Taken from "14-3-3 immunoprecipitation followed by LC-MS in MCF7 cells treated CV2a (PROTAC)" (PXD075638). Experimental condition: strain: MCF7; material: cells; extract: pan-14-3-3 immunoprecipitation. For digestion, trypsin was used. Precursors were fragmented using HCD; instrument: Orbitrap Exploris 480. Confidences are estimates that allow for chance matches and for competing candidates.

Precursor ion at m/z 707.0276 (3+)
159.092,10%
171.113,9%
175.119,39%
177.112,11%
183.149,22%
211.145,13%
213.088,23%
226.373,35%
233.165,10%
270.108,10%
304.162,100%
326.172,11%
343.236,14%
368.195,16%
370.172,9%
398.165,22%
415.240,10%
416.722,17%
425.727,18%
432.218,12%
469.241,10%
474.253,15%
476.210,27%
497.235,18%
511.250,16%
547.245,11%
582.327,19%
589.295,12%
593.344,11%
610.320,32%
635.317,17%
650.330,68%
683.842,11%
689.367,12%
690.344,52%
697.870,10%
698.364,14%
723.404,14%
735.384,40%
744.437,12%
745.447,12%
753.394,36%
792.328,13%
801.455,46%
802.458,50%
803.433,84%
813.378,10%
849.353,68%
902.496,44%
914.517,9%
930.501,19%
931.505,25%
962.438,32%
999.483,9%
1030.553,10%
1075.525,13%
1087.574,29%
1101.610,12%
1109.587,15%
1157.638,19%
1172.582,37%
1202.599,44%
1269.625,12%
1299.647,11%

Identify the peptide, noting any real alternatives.
VPFAPGPSPPPLLGNMDQER - 99%

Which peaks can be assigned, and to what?
175.12  y1
304.16  y2
432.22  y3
547.25  y4
635.32  y11²⁺
683.84  y12²⁺
735.38  b8-H2O
753.39  b8
792.33  y6
849.35  y7
962.44  y8
1075.53  y9
1157.64  b12
1172.58  y10
1269.63  y11

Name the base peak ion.
The m/z 304.162 peak is y2, meaning the last 2 residues (ER), charge 1+.

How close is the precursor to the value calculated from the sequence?
+2.0 ppm, based on a calculated m/z of 707.0262.

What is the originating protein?
GRB10-interacting GYF protein 1 (GIGYF1, O75420), residues 531 to 550.

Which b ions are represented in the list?
b8 and b12.